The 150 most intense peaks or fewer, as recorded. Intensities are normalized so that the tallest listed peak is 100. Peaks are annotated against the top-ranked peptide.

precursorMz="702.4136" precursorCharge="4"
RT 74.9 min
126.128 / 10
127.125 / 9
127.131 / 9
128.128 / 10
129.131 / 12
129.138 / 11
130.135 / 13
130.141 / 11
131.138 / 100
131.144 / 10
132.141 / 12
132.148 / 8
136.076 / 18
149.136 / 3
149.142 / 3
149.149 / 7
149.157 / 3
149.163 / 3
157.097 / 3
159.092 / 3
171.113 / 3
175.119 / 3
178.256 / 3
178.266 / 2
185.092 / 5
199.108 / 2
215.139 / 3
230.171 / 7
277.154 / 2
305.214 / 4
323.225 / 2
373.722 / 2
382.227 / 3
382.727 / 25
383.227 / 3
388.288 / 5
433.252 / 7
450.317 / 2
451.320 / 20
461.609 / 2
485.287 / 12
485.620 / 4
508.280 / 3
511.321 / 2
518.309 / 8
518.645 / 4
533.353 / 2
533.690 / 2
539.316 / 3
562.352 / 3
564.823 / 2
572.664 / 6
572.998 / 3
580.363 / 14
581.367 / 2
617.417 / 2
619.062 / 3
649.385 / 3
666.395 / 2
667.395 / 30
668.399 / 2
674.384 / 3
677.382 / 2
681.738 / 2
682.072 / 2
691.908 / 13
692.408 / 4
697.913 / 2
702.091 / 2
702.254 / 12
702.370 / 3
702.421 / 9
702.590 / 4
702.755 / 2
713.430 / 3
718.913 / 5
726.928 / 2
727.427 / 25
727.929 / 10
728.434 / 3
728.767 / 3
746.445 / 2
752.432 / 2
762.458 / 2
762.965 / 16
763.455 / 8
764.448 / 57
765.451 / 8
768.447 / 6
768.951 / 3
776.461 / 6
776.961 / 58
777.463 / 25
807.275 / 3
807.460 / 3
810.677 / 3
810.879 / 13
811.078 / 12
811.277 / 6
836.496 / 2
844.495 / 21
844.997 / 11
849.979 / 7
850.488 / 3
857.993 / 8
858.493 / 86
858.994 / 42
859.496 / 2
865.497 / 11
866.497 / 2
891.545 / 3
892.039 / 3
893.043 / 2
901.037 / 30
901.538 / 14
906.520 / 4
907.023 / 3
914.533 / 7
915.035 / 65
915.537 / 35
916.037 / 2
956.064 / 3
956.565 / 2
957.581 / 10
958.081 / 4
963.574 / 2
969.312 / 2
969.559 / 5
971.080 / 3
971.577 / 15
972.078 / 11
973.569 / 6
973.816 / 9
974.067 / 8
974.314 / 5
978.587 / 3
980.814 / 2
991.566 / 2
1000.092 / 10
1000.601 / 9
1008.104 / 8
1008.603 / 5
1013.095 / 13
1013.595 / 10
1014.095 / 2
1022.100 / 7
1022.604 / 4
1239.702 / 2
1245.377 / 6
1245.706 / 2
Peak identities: 451.32 = y1 +K[+304.2071]; 580.36 = y2 +E; 667.40 = y3 +S; 764.45 = y4 +P; 382.73 = y4²⁺; 865.50 = y5 +T; 433.25 = y5²⁺; 978.59 = y6 +I; 617.42 = b2 +[+304.2071]-RR; 691.91 = b9²⁺; 461.61 = b9³⁺; 727.43 = b10²⁺ +A; 485.29 = b10³⁺; 776.96 = b11²⁺ +V; 518.31 = b11³⁺; 858.49 = b12²⁺ +Y; 572.66 = b12³⁺; 915.04 = b13²⁺ +L; 971.58 = b14²⁺ +I; 1022.10 = b15²⁺ +T; 681.74 = b15³⁺; 562.35 = y2-H2O; 649.39 = y3-H2O; 373.72 = y4-H2O²⁺; 973.57 = y15-H2O²⁺; 718.91 = b10-NH3²⁺; 768.45 = b11-NH3²⁺; 849.98 = b12-NH3²⁺; 906.52 = b13-NH3²⁺; 1013.10 = b15-H2O²⁺; 697.91 = parent-H2O⁴⁺; 157.10 = int. PS-CO; 171.11 = int. AV; 185.09 = int. PS; 199.11 = int. TP; 215.14 = int. IT; 277.15 = int. YL; 136.08 = imm Y; 305.21 = whole tag; 126.13 = reporter; 127.13 = reporter; 127.13 = reporter; 128.13 = reporter; 129.13 = reporter; 129.14 = reporter; 130.14 = reporter; 130.14 = reporter; 131.14 = reporter; 131.14 = reporter; 132.14 = reporter; 132.15 = reporter; 383.23 = y4²⁺ isotope; 485.62 = b10³⁺ isotope; 518.65 = b11³⁺ isotope; 573.00 = b12³⁺ isotope; 581.37 = y2 isotope; 668.40 = y3 isotope; 682.07 = b15³⁺ isotope; 692.41 = b9²⁺ isotope; 727.93 = b10²⁺ isotope; 728.43 = b10²⁺ 2nd isotope; 765.45 = y4 isotope; 768.95 = b11-NH3²⁺ isotope; 777.46 = b11²⁺ isotope; 858.99 = b12²⁺ isotope; 859.50 = b12²⁺ 2nd isotope; 866.50 = y5 isotope; 907.02 = b13-NH3²⁺ isotope; 915.54 = b13²⁺ isotope; 916.04 = b13²⁺ 2nd isotope; 972.08 = b14²⁺ isotope; 974.07 = y15-H2O²⁺ isotope; 1013.60 = b15-H2O²⁺ isotope; 1014.10 = b15-H2O²⁺ 2nd isotope; 1022.60 = b15²⁺ isotope
Sequences that fit:
#1 [+304.2071]-RREPLPSLEAVYLITPSEK[+304.2071] [confident, 99%]
Molecular formula: C115[13C]14H214N28[15N]4O36
Error: +0.1 ppm
Matched intensity: 72%
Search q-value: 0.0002
Source protein: Syntaxin-binding protein 1 (Stxbp1, O08599)
Residues: 64-82
Species: Mus musculus
Precursor neutral mass: 2805.625 Da

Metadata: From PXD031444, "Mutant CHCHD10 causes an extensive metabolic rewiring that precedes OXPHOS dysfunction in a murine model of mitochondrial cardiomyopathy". The origin of the sample is Mus musculus. Recorded for this sample: material: heart. Proteolysis: trypsin. Instrument used: Orbitrap Fusion Lumos. Fragmentation used: HCD.